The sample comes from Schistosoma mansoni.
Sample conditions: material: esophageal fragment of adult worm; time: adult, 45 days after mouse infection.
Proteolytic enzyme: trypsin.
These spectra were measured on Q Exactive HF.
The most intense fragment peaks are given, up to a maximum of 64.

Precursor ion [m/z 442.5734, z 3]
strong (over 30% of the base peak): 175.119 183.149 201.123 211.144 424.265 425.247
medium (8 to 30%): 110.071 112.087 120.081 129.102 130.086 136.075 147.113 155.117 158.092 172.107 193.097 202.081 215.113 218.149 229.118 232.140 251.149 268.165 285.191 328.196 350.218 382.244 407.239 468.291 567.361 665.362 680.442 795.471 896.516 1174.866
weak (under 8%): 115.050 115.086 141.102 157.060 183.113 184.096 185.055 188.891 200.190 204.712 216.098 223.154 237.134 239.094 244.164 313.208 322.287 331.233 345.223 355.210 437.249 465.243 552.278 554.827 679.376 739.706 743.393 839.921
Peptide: DLSNTDLVHIAK (0.99)
Mods: none
Formula: C57H96N16O20
Precursor error: -0.2 ppm
Explained intensity: 27%
Bonds covered: 9 of 11
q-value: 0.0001
Residues whose order the peaks leave open: D1-L2, S3-N4
Annotation: {"110.071": "imm H", "129.102": "y1-H2O", "130.086": "y1-NH3", "147.113": "y1", "201.123": "a2", "218.149": "y2", "229.118": "b2", "331.233": "y3", "350.218": "int LVH", "465.243": "int DLVH", "468.291": "y4", "567.361": "y5", "680.442": "y6", "795.471": "y7", "896.516": "y8"}